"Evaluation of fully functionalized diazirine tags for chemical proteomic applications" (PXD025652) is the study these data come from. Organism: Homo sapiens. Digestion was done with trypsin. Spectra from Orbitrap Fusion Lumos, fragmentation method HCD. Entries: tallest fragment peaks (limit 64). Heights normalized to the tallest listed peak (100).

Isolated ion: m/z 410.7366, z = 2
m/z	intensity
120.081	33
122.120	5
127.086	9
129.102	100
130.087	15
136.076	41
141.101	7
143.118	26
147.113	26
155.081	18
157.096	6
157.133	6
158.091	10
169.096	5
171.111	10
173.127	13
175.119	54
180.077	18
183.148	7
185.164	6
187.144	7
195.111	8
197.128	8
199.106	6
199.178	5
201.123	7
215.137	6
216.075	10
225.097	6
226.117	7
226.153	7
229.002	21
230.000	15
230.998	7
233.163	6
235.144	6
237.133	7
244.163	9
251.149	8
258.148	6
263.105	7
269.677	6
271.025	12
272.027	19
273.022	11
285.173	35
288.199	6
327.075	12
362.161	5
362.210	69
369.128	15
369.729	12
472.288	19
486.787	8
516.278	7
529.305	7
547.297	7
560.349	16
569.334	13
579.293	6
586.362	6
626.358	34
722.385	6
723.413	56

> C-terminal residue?
R, arginine.

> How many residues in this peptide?
8 amino acid residues.

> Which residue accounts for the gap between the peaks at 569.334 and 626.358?
Measured gap 57.024 versus residue mass 57.021: a match to glycine (G).

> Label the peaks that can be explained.
y7 2+ at 362.21, y7 at 723.41, y1 at 175.12, y5 2+ at 285.17, y6 at 626.36, y4 at 472.29, y5 at 569.33, y1-NH3 at 158.09, b2 at 195.11

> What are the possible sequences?
PPGPPISR
Probability correct: 98%

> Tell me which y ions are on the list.
y1, y4, y5, y6 and y7.

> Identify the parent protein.
Eukaryotic translation initiation factor 4 gamma 1 (EIF4G1, Q04637), residues 1035 to 1042.